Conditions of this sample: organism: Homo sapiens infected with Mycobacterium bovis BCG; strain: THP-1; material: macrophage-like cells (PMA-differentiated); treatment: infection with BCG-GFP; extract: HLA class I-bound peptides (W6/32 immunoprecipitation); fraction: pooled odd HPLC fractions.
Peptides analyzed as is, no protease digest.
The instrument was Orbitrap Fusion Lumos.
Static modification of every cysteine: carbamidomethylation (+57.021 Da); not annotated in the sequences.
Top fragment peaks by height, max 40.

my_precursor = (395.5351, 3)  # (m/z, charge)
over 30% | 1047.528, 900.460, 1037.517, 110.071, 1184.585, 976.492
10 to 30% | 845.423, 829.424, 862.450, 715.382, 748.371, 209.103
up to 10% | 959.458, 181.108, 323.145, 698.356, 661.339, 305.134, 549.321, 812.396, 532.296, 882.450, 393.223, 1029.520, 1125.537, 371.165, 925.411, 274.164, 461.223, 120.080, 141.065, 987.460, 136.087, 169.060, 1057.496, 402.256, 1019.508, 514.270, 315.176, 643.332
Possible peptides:
1. HANPSERARF (prob. 99%)
Mods: none; Chemical formula: C50H77N19O15; Calculated monoisotopic mass: 1183.5847 Da; Precursor error: -1.0 ppm; Backbone bonds with an ion: 6 of 9; From protein: Coatomer subunit beta (COPB1, P53618); Observed mass: 1183.583 Da; Residues the ladder does not order: P4-E6, A8-R9
Labelled peaks: immonium H (110.071); immonium F (120.080); a2 (181.108); b2 (209.103); b3-H2O (305.134); b3 (323.145); y3 (393.223); y4-NH3 (532.296); y4 (549.321); y5-NH3 (661.339); y6-NH3 (748.371); y7-NH3 (845.423); y7 (862.450); y8-NH3 (959.458); y8 (976.492); b9 (1019.508); y9-H2O (1029.520); y9 (1047.528); p (1184.585)